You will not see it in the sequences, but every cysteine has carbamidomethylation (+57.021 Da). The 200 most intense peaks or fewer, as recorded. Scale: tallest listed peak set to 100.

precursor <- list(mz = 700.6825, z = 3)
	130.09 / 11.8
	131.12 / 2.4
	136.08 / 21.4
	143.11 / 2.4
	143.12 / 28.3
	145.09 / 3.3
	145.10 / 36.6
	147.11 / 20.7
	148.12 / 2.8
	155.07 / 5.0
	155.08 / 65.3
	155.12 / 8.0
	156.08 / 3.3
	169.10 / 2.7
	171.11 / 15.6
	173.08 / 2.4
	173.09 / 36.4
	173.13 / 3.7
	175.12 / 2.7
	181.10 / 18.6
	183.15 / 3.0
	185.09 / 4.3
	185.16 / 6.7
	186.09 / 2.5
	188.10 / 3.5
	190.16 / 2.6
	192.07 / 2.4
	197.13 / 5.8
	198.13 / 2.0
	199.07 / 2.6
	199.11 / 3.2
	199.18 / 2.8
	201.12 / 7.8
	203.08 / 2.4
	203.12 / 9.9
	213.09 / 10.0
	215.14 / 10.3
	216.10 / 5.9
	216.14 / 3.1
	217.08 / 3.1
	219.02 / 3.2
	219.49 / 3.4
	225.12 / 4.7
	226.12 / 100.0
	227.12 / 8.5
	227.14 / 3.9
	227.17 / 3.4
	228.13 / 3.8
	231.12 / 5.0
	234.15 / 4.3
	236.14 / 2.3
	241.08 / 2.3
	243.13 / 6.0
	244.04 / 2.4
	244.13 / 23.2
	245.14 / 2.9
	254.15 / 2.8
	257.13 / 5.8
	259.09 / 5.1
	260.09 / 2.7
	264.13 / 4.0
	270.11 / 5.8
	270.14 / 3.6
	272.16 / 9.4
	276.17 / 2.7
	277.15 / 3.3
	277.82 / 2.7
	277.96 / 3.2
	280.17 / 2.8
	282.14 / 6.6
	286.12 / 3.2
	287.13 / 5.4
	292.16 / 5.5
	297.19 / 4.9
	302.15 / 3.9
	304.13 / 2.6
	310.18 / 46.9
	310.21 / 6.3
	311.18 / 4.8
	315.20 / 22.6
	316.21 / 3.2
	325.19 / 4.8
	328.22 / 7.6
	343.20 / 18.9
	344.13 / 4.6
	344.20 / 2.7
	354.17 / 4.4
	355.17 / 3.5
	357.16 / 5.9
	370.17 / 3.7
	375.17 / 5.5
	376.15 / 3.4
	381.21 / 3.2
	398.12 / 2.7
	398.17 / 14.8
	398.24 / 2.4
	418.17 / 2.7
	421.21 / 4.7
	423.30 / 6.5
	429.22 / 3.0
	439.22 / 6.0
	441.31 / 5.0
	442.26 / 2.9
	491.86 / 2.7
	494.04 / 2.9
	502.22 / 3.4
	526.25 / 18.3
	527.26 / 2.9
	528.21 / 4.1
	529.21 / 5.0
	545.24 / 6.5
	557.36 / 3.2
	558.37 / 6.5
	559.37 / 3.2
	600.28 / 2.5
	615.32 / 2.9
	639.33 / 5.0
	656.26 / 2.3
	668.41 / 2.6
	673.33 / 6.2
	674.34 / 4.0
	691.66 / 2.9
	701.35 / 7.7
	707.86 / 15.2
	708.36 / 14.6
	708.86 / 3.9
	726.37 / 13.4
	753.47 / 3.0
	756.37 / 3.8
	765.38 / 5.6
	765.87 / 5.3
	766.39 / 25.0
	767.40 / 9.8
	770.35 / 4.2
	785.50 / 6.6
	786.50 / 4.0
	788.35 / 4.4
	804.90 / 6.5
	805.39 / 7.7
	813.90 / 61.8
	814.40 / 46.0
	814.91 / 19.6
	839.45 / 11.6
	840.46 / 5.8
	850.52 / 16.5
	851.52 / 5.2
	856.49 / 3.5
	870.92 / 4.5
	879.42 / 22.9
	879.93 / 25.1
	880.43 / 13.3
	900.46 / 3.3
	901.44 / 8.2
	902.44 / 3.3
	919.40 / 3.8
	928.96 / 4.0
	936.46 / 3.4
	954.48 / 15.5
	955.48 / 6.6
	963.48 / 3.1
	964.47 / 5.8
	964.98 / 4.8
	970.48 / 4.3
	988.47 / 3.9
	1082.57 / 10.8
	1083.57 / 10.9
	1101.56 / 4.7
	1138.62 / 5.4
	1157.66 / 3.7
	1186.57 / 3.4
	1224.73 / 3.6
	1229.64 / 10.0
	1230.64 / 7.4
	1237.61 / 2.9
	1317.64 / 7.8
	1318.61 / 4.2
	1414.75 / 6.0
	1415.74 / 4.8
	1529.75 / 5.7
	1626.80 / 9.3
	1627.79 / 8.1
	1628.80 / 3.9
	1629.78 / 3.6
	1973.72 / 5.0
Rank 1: ATAVMPDGQFKDISLSEYK - 99%
Elemental formula: C93H146N22O31S | Calculated mass: 2099.0245 Da | Precursor error: +0.6 ppm | Share of listed intensity explained: 67% | Cleavages seen: 16 of 18 | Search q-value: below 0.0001 | Observed mass: 2099.026 Da | Order taken from the database: A1-T2, G8-Q9
Fragment assignments:
y1-17	130.09
Y immonium	136.08
internal-AV-28	143.12
a2	145.10
y1	147.11
y1 13C	148.12
b2-18	155.08
b2-18 13C	156.08
internal-AV	171.11
b2	173.09
internal-IS-28	173.13
internal-PD-28	185.09
internal-GQ	186.09
internal-SE-18	199.07
internal-IS	201.12
internal-VM-28	203.12
internal-PD	213.09
internal-SE	217.08
b3-18	226.12
b3-18 13C	227.12
internal-VM	231.12
b3	244.13
internal-TAV-18	254.15
internal-PDG	270.11
internal-TAV	272.16
internal-FK	276.17
y2-18	292.16
internal-AVM	302.15
y2	310.18
y2 13C	311.18
a4	315.20
a4 13C	316.21
b4-18	325.19
b4	343.20
internal-MPD	344.13
b4 13C	344.20
internal-PDGQ	398.17
y3-18	421.21
y3	439.22
y4	526.25
y4 13C	527.26
internal-PDGQF	545.24
y10^2	615.32
y5	639.33
internal-PDGQFK	673.33
internal-PDGQFK 13C	674.34
y12^2	707.86
y12^2 13C	708.36
y12^2 13C2	708.86
y6	726.37
y13-18^2	756.37
y13^2	765.38
y13^2 13C	765.87
y14-18^2	804.90
y14-17^2	805.39
y14^2	813.90
y14^2 13C	814.40
y14^2 13C2	814.91
y7	839.45
y15^2	879.42
y15^2 13C	879.93
y15^2 13C2	880.43
y16^2	928.96
y8-18	936.46
y8	954.48
y8 13C	955.48
y17^2	964.47
y17^2 13C	964.98
y9	1082.57
y9 13C	1083.57
y10	1229.64
y10 13C	1230.64
y13	1529.75
y14	1626.80
y14 13C	1627.79
y14 13C2	1628.80

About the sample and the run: The biological source of the sample is Mus musculus. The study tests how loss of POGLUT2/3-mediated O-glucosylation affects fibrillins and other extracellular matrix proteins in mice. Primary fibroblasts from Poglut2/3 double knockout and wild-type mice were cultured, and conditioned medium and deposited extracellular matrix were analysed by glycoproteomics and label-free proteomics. Cleaved with trypsin. Mass spectrometer: Q Exactive. Fragmentation method: HCD.